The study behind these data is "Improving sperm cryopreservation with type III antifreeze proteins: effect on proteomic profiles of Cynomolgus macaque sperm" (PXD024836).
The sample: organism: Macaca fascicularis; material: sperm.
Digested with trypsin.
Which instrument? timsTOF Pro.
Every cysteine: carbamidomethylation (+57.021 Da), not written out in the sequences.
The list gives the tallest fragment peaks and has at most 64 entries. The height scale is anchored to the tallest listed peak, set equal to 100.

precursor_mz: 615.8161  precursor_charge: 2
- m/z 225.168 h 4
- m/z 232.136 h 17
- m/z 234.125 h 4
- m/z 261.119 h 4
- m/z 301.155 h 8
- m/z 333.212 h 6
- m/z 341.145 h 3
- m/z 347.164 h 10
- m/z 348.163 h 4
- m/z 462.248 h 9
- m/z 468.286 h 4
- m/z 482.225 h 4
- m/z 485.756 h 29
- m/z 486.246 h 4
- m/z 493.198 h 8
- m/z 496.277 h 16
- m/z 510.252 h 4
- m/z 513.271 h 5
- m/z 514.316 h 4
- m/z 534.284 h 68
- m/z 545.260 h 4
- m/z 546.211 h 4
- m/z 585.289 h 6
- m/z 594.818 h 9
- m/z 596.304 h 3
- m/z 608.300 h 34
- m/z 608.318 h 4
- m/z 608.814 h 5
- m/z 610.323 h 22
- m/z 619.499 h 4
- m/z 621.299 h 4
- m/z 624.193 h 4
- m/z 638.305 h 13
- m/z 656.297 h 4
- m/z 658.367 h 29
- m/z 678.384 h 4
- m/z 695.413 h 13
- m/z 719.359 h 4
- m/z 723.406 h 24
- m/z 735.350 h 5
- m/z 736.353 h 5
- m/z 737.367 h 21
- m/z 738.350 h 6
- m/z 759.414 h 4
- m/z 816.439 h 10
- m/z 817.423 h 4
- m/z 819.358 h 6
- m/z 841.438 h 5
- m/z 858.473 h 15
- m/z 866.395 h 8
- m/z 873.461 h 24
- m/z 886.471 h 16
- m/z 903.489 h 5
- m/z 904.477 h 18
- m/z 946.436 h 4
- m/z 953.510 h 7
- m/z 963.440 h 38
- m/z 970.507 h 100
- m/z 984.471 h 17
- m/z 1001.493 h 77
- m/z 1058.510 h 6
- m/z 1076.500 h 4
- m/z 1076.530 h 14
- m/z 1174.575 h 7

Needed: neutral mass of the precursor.
With 1.00728 as the proton mass, (m/z − 1.00728) × 2 = 1229.618 Da.

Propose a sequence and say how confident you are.
YPPGGTPVEVSK
Conf.: high, 99%
Alternative assignments: none

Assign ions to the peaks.
970.507,y10
534.284,y11^2+
485.756,y10^2+
658.367,y6
873.461,y9
816.439,y8
462.248,y4
333.212,y3
759.414,y7
261.119,b2

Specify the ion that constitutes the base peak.
That peak, m/z 970.507, is y10: the last 10 residues (PGGTPVEVSK), charge 1+.

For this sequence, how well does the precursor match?
The computed m/z is 615.8219; the error is therefore -9.4 ppm.